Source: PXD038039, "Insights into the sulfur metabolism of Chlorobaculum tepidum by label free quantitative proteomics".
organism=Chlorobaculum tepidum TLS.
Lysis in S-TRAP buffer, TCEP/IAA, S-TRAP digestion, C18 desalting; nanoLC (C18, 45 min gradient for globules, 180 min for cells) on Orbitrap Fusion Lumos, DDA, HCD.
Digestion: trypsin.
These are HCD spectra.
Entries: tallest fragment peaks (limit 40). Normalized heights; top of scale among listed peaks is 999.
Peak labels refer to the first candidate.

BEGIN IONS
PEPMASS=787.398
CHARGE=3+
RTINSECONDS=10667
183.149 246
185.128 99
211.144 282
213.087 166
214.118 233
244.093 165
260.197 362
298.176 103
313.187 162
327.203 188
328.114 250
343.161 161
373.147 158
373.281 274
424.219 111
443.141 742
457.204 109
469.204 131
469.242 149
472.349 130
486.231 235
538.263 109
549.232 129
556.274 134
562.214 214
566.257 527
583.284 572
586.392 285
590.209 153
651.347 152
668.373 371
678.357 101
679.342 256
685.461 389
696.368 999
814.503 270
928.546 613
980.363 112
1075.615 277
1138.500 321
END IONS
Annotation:
mz,ion
183.149,a2
211.144,b2
213.087,internal PD
214.118,internal VN
244.093,internal NE
260.197,y2
298.176,b3
313.187,internal VNV
327.203,internal NVL
328.114,internal PDD
343.161,internal NEV
373.147,internal SGNN
373.281,y3
443.141,internal PDDD
457.204,internal NEVN
469.242,b5
472.349,y4
566.257,b6-NH3
583.284,b6
586.392,y5
590.209,internal PDDDF
668.373,a7
678.357,b7-H2O
679.342,b7-NH3
685.461,y6
696.368,b7
814.503,y7
928.546,y8
1075.615,y9
1138.500,b11
Sequence: PLSGNNIPDDDFFNEVNVLLK
Reliability: 99%
Other contenders: none in contention
Calculated mass: 2359.1696 Da
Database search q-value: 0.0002
Source protein: arsenite-transporting ATPase (CT0348, Q8KFH8)
Residues: 186-206
Protein's organism: Chlorobaculum tepidum
Residues the ladder does not order: P1-L2, G4-N5, P8-D11, L20-K21